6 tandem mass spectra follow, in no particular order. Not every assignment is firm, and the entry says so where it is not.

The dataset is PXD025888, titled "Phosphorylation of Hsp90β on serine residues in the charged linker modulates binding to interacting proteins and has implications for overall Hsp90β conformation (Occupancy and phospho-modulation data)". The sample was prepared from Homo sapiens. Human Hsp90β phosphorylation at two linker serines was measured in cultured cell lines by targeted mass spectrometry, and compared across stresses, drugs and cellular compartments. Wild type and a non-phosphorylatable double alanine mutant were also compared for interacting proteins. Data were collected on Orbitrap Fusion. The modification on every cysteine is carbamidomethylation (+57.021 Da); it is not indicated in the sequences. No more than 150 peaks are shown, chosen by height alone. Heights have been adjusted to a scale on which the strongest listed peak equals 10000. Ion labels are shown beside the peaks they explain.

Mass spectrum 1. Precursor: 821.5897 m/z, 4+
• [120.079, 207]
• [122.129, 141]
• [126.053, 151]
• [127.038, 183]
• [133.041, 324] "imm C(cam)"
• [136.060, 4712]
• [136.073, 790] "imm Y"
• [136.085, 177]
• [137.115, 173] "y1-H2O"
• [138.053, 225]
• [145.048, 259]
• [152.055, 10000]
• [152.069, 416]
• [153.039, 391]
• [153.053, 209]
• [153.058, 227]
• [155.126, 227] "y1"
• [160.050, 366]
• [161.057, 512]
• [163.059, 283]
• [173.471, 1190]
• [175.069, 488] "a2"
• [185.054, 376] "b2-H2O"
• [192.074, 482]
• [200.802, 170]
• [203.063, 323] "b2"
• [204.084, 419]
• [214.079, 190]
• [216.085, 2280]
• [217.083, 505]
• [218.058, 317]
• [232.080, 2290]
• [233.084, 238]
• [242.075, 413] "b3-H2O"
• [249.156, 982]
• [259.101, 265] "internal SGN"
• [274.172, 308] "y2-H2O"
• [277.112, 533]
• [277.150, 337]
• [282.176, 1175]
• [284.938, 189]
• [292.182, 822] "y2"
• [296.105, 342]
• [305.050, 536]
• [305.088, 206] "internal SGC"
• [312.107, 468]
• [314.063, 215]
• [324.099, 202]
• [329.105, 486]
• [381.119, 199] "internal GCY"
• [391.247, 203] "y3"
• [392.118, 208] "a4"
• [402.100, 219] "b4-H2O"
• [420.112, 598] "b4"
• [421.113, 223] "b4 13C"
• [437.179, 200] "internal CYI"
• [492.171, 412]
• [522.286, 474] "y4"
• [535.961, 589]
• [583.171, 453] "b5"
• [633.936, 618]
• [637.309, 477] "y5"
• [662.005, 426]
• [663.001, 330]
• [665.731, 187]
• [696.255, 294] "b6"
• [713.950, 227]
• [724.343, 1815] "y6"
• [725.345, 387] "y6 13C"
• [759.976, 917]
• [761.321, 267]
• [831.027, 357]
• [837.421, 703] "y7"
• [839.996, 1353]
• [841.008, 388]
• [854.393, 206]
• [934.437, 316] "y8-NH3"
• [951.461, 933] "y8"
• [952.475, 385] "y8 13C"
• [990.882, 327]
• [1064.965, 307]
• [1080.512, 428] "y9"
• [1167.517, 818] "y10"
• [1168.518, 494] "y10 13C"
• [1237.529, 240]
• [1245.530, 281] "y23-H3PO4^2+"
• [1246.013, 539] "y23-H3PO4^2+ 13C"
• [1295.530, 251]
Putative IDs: {"DSGCYIS[+79.9663]SGNSDNGK[+8.0142]EDLESENLSDMVHK[+8.0142]": 0.35, "DSGCYISSGNS[+79.9663]DNGK[+8.0142]EDLESENLSDMVHK[+8.0142]": 0.30, "DSGCYISS[+79.9663]GNSDNGK[+8.0142]EDLESENLSDMVHK[+8.0142]": 0.30}
Positional isomers that this scan does not fully resolve.

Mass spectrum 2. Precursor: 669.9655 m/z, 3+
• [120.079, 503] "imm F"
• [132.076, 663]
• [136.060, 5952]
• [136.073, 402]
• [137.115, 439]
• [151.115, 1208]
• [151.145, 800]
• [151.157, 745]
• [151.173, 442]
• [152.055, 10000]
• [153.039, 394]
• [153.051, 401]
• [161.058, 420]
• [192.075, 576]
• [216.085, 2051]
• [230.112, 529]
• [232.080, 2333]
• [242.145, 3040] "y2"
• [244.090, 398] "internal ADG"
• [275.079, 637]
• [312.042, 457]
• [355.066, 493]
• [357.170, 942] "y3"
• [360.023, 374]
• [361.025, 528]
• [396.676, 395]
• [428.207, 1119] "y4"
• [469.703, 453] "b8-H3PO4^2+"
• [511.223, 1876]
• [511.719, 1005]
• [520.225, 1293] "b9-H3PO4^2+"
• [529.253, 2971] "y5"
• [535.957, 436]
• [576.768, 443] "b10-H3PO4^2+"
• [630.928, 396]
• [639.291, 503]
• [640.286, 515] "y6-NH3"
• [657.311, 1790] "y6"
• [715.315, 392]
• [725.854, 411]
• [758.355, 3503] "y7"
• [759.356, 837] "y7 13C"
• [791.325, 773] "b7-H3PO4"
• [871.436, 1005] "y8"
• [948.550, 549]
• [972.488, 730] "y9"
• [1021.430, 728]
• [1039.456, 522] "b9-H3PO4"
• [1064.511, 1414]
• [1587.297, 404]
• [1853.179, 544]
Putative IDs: {"AT[+79.9663]QQQHDFTLTQTADGR[+10.0083]": 0.99}

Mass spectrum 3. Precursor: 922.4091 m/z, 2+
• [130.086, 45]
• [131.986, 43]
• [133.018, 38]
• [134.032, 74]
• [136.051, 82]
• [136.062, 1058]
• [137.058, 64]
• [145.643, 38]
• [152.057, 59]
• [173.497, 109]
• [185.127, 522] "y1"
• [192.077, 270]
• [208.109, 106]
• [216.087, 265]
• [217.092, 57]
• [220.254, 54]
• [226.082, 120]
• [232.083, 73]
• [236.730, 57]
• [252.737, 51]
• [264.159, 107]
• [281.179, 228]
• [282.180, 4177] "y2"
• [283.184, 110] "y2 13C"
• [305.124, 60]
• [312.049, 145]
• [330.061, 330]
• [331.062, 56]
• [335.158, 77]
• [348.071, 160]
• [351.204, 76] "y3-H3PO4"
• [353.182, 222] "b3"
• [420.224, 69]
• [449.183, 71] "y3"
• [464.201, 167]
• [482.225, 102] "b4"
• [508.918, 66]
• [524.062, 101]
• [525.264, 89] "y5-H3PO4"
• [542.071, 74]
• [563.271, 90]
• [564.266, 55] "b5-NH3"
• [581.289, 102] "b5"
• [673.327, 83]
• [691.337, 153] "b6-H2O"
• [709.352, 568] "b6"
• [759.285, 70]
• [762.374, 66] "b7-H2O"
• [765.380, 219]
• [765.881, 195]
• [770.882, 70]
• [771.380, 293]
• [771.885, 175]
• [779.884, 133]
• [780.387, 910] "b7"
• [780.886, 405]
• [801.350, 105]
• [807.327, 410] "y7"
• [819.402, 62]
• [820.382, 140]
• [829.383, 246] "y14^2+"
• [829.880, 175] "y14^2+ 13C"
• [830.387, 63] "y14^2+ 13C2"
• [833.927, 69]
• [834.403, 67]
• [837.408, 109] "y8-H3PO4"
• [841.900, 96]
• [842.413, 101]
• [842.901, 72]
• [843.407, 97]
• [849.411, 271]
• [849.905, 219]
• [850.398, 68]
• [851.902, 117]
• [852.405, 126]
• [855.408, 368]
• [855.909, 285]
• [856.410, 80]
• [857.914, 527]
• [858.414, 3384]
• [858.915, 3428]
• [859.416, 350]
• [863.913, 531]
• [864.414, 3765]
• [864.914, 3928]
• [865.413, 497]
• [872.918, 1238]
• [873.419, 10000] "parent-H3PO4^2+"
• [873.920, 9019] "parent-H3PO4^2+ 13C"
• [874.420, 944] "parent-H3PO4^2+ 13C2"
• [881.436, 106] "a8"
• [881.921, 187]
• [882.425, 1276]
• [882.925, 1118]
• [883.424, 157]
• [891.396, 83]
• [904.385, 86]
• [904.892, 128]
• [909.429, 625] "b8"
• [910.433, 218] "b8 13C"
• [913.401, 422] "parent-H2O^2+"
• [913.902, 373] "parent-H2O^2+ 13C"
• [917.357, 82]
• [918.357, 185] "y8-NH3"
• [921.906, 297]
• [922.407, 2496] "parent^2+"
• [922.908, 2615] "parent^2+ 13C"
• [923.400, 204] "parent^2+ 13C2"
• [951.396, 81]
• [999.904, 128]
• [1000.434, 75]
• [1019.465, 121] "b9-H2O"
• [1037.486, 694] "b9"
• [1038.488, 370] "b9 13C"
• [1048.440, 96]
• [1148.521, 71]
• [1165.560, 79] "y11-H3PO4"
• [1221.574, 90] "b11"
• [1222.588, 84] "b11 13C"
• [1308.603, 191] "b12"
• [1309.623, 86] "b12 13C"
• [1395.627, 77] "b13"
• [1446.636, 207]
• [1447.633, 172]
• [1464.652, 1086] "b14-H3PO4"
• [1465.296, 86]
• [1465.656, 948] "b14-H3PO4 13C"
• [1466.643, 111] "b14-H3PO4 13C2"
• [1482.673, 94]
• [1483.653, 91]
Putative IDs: {"ADR[+10.0083]EVQAEQPSSSS[+79.9663]PR[+10.0083]": 0.95}

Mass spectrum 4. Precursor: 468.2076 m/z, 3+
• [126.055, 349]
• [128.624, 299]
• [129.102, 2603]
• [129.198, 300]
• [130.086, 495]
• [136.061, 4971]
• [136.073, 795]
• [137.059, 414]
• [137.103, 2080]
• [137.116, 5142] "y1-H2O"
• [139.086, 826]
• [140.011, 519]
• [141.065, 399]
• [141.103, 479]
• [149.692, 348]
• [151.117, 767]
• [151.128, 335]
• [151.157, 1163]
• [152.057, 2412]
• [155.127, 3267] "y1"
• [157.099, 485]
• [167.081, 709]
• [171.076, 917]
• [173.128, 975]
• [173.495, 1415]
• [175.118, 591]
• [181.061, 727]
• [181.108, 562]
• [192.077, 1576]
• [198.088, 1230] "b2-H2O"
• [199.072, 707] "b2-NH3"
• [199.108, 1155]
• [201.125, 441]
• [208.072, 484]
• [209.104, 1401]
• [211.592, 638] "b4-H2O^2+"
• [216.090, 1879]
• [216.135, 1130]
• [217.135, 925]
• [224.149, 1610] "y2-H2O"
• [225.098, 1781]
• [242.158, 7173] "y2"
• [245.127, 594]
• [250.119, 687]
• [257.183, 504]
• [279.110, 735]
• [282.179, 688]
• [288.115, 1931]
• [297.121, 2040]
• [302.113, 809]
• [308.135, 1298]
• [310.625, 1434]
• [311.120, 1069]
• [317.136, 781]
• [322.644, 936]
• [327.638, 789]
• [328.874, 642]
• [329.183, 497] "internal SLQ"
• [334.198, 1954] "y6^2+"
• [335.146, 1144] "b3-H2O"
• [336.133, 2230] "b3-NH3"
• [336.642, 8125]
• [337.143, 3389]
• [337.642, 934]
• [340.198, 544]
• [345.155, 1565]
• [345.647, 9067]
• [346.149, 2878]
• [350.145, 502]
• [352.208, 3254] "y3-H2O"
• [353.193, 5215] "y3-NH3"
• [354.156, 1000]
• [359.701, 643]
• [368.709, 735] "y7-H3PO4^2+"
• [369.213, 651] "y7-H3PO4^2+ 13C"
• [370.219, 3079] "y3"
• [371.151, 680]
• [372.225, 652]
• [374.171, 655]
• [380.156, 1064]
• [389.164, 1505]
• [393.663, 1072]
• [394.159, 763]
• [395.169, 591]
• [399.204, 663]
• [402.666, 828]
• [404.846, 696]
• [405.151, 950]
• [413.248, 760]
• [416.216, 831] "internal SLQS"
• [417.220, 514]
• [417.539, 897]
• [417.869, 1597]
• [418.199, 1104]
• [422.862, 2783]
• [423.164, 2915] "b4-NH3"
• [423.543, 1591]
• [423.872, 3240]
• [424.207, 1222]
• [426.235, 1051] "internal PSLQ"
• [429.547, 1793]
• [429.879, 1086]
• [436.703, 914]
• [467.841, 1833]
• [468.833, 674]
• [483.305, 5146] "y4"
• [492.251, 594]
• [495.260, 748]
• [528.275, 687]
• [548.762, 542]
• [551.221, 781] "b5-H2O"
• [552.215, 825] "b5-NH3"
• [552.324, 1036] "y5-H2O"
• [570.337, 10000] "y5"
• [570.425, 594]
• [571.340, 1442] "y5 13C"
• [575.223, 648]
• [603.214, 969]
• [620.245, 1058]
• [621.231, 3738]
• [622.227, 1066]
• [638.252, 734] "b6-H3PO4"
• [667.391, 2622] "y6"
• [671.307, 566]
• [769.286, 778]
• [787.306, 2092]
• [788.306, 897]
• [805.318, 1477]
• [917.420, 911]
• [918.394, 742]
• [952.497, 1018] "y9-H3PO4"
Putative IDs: {"QSHSES[+79.9663]PSLQSK[+8.0142]": 0.98}

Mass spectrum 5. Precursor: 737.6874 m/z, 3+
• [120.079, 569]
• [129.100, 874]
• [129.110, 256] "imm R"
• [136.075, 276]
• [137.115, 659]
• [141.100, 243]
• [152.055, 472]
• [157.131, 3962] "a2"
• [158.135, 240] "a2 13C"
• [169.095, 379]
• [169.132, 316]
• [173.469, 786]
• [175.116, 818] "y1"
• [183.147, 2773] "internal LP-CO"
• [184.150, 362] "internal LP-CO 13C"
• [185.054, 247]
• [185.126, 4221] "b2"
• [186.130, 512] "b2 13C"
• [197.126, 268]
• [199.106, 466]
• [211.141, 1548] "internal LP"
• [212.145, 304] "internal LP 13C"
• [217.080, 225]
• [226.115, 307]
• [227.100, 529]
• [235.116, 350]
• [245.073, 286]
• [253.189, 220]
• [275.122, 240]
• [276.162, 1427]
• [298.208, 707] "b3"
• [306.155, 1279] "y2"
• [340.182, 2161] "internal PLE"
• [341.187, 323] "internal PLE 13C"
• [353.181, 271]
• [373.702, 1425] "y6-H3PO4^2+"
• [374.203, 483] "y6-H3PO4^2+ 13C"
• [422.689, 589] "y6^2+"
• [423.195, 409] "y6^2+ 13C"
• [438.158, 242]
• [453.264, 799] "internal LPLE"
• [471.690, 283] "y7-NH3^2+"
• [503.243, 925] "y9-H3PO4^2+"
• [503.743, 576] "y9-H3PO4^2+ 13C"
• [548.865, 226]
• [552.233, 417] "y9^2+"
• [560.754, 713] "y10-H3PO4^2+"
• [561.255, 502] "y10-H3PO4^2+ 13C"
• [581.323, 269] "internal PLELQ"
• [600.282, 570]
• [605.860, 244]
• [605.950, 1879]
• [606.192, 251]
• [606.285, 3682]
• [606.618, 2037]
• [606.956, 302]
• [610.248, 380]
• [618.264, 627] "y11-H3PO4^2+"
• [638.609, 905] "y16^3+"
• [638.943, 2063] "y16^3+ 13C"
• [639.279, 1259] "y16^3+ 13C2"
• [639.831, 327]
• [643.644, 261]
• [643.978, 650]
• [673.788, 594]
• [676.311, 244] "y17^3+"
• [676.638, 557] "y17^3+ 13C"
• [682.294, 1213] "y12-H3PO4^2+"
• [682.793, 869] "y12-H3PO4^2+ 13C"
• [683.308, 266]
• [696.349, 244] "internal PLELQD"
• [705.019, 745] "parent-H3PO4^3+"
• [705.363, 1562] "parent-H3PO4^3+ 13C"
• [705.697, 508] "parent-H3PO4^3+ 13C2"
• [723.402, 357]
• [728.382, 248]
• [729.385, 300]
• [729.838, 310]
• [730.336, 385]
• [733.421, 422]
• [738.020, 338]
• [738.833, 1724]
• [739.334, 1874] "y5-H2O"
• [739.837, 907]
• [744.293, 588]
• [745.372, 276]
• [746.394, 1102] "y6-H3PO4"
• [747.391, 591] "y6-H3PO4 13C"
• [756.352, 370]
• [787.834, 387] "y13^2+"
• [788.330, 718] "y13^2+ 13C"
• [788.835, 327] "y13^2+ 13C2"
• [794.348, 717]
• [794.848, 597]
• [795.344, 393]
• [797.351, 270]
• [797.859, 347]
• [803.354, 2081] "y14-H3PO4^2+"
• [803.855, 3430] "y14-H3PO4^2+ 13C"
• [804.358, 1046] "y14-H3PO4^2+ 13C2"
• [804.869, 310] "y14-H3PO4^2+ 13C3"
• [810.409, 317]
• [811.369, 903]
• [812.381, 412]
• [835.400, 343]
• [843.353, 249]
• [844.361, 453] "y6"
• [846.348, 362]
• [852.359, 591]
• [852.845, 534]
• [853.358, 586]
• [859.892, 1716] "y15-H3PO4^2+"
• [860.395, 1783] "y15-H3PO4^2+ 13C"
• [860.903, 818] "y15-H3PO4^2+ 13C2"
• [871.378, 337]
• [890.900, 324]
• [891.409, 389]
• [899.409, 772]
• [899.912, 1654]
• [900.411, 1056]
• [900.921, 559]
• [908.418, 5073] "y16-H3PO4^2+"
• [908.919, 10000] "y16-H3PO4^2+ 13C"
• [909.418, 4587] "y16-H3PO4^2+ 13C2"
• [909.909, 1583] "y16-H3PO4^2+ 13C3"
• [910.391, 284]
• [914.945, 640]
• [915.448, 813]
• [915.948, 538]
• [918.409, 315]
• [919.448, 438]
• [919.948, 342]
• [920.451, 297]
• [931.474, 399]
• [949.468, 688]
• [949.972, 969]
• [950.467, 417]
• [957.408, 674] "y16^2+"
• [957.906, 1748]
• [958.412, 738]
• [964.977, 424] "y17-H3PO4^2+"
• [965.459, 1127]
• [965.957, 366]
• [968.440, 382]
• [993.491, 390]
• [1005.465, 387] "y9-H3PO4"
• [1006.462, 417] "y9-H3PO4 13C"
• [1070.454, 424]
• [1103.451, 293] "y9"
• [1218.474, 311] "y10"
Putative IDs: {"ALLPLELQDDGSDSRKS[+79.9663]MR": 0.55, "ALLPLELQDDGSDS[+79.9663]RKSMR": 0.40}
Positional isomers that this scan does not fully resolve.

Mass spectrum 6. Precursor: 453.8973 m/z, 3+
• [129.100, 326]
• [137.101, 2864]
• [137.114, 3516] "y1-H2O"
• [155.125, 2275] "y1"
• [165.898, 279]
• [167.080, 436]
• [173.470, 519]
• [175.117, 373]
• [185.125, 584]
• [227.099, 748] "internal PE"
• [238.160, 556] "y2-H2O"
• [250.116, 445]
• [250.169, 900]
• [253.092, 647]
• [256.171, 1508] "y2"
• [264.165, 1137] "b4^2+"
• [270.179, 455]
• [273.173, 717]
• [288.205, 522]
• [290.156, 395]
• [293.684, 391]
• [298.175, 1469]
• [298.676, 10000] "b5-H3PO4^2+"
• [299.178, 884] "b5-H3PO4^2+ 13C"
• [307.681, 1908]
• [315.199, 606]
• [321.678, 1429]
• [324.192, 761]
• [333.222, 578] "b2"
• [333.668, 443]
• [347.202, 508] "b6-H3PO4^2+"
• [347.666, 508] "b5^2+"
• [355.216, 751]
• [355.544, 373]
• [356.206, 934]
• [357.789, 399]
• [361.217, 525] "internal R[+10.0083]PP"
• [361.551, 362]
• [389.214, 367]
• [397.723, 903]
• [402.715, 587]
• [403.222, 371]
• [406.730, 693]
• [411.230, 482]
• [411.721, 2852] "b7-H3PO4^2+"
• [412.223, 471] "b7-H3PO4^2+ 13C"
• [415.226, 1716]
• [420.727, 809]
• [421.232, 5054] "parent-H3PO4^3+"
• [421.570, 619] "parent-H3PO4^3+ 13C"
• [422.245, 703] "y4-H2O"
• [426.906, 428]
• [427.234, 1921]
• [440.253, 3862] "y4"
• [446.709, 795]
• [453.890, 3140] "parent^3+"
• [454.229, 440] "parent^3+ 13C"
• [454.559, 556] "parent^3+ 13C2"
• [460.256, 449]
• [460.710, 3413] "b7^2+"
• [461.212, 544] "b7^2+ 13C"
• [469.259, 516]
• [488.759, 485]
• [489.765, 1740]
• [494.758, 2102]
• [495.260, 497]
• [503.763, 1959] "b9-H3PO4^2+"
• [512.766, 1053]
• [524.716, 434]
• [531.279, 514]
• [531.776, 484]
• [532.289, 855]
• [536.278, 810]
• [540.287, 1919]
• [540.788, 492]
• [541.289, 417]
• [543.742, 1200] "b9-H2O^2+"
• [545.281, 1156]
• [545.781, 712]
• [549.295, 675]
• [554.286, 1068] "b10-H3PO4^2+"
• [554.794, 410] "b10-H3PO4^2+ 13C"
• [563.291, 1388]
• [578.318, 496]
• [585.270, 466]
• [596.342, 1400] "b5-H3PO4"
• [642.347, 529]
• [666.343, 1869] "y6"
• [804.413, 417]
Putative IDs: {"R[+10.0083]R[+10.0083]PPS[+79.9663]PEPSTK[+8.0142]": 0.99}